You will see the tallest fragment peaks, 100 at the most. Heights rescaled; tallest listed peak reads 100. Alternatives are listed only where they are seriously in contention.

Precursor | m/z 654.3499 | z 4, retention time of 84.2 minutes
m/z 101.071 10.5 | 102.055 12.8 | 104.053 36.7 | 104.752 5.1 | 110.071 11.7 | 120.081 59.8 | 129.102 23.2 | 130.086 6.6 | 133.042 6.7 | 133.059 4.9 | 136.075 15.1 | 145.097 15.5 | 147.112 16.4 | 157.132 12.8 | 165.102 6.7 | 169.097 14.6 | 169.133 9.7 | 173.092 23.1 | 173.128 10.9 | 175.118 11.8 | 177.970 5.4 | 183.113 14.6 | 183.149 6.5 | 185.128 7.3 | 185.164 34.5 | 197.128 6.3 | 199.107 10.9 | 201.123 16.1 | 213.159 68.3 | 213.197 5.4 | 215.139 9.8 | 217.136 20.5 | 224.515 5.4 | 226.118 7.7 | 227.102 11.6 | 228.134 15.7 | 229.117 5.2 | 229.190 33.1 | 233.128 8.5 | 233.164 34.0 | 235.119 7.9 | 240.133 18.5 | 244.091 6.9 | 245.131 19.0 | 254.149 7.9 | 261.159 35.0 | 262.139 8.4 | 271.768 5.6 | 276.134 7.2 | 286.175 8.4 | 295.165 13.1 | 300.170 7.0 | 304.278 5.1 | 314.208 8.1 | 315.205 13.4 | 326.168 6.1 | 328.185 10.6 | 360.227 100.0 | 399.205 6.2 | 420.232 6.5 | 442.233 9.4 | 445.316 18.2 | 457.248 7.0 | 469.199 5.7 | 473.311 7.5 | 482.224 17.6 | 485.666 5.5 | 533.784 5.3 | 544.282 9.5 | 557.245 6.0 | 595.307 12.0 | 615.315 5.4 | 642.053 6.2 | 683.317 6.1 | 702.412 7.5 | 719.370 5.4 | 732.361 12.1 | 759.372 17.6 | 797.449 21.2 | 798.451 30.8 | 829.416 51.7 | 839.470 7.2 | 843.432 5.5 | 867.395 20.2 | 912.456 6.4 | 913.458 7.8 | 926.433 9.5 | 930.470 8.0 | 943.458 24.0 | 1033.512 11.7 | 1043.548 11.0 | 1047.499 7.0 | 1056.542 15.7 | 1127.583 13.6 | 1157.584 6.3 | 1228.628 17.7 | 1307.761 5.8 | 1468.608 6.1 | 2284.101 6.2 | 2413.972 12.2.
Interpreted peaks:
| m/z | ion |
|---|---|
| 147.112 | y1 |
| 262.139 | y2 |
| 482.224 | y4 |
| 595.307 | y5 |
| 732.361 | y6 |
| 829.416 | y7 |
| 943.458 | y8 |
| 1056.542 | y9 |
| 1127.583 | y10 |
| 1228.628 | y11 |
| 228.134 | b2 |
| 843.432 | b7 |
| 930.470 | b8 |
| 1043.548 | b9 |
| 129.102 | y1-H2O |
| 130.086 | y1-NH3 |
| 926.433 | y8-NH3 |
| 912.456 | b8-H2O |
| 286.175 | internal TAL |
| 314.208 | internal LVT |
| 683.317 | internal PHIGYD |
| 102.055 | immonium E |
| 104.053 | immonium M |
| 110.071 | immonium H |
| 136.075 | immonium Y |
Leading candidate: INKLMNESLMLVTALNPHIGYDK, confident
Mods: none; Elemental formula: C116H192N30O34S2; Calculated mass: 2613.3659 Da; Precursor error: +1.8 ppm; Explained intensity: 26%; Backbone bonds with an ion: 14 of 22; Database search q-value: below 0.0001; Source protein: Fumarate hydratase, mitochondrial (FH, P07954); Residues: 445-467

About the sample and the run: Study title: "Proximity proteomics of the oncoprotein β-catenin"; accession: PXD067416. Sample from Homo sapiens. The sample: strain: HEK293T; material: cells, streptavidin pull-down of biotinylated proteins; treatment: biotin; dose: 500 µM biotin; time: 3 h biotin labelling; medium: DMEM with 10% fetal bovine serum. The sample was digested using trypsin. Instrument used: LTQ Orbitrap Velos. Fragmentation used: HCD.